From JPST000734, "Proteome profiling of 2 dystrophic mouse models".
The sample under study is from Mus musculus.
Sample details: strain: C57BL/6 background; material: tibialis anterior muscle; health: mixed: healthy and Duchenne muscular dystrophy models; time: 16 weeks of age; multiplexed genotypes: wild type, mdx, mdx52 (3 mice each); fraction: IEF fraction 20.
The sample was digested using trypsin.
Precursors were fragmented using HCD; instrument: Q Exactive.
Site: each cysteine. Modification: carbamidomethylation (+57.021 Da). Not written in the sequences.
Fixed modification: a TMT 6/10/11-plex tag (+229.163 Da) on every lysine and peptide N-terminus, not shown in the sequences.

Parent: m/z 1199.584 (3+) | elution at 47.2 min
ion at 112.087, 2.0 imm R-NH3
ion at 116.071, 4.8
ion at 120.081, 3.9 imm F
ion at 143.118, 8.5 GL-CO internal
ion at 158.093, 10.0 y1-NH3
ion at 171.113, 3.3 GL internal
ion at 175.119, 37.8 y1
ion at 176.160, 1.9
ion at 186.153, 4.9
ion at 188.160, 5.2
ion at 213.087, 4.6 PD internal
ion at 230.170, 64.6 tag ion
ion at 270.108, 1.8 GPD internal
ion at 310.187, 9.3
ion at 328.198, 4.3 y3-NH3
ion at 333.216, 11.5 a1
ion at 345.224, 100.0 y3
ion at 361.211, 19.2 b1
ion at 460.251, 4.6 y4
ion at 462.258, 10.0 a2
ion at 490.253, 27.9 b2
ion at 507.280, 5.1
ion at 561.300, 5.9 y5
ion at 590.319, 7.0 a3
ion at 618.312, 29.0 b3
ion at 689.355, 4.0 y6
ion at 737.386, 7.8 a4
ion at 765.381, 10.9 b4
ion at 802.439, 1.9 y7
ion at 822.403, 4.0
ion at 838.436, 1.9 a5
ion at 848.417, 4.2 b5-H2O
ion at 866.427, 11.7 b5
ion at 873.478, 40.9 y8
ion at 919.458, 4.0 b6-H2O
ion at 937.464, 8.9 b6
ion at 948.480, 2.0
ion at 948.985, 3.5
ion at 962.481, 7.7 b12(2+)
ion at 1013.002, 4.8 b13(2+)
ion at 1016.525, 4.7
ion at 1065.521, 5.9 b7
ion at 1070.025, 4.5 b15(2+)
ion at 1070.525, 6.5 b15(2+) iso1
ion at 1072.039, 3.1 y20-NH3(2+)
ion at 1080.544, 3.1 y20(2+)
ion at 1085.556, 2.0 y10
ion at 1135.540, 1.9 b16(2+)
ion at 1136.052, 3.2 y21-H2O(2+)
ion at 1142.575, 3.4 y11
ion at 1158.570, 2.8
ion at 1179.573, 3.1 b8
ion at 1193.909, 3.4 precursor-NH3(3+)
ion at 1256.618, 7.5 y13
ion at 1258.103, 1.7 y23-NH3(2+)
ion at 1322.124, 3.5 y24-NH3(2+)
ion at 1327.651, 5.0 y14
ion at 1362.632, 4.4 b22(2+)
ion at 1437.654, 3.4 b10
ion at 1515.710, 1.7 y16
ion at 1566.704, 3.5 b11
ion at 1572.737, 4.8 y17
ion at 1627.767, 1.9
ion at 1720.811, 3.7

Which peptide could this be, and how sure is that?
MEQFTAQNEEEKTGGMAGGGPDALQTDGLR
Confidence: almost certain, 99%